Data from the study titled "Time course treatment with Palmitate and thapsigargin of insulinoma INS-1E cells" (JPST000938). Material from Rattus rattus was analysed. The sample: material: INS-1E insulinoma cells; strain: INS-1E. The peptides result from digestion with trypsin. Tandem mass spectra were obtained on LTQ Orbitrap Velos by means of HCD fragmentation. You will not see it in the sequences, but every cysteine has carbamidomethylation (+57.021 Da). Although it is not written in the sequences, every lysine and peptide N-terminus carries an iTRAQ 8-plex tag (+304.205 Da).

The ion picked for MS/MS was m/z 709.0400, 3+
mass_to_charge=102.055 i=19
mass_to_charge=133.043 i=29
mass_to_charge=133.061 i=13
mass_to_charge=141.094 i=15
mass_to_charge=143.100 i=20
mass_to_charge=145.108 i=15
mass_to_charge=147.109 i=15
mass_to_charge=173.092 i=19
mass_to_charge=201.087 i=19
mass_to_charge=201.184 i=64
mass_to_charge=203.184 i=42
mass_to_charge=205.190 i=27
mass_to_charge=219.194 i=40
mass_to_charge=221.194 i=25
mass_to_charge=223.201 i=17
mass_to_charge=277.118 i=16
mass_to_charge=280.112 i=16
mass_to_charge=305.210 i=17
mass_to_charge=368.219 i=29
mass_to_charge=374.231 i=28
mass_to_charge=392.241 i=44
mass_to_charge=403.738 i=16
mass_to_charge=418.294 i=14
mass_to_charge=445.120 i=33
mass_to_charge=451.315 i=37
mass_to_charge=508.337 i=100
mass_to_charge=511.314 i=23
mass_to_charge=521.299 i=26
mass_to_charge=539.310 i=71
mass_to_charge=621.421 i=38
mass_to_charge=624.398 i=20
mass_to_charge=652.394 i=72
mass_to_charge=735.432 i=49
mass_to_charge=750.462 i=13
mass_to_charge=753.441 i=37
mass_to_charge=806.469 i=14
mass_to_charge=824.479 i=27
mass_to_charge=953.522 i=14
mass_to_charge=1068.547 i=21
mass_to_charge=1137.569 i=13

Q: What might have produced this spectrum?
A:
- SFLTAEDCFELGK [0.99]

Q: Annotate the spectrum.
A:
102.055,imm(E)
133.043,imm(C(cam))
173.092,int(TA)
201.087,int(AE)
277.118,int(FE)
305.210,cleaved tag
392.241,b1
451.315,y1
508.337,y2
511.314,a2
521.299,b2-18
539.310,b2
621.421,y3
624.398,a3
652.394,b3
735.432,b4-18
750.462,y4
753.441,b4
806.469,b5-18
824.479,b5
953.522,b6
1068.547,b7

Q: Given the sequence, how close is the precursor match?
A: The theoretical m/z is 709.0414, which gives an error of -1.9 ppm.